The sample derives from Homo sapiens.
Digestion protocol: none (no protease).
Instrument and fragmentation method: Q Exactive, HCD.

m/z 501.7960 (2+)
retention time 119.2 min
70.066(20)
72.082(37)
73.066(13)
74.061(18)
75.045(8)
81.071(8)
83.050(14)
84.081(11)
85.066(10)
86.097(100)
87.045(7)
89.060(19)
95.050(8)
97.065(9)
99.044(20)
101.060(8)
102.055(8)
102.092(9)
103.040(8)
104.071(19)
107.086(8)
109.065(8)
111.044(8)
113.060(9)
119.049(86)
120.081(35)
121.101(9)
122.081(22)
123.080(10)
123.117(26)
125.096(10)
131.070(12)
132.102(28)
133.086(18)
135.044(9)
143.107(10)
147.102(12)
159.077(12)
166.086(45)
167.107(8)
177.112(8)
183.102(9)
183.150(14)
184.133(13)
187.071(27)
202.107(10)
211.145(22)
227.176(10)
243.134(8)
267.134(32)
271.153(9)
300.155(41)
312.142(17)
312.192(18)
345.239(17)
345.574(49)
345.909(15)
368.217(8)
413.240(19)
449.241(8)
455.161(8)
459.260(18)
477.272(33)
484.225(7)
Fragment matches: 166.09 y1 +F | 267.13 y2 +T | 477.27 y4 +PL | 187.07 b2 +GE | 300.16 b3 +L | 413.24 b4 +L | 459.26 y4-H2O | 159.08 a2 | 312.19 internal PLT | 70.07 immonium P | 74.06 immonium T | 86.10 immonium L/I | 102.06 immonium E | 120.08 immonium F
Peptide matches:
* GELLLPLTF, probability 99%
Modified residues: none | Molecular formula: C49H79N9O13 | Share of listed intensity explained: 37% | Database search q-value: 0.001 | From protein: Palmitoyltransferase ZDHHC12 (ZDHHC12, Q96GR4) | Residues: 42-50 | Protein's organism: Homo sapiens | Precursor neutral mass: 1001.577 Da | Residues whose order the peaks leave open: G1-E2, P6-L7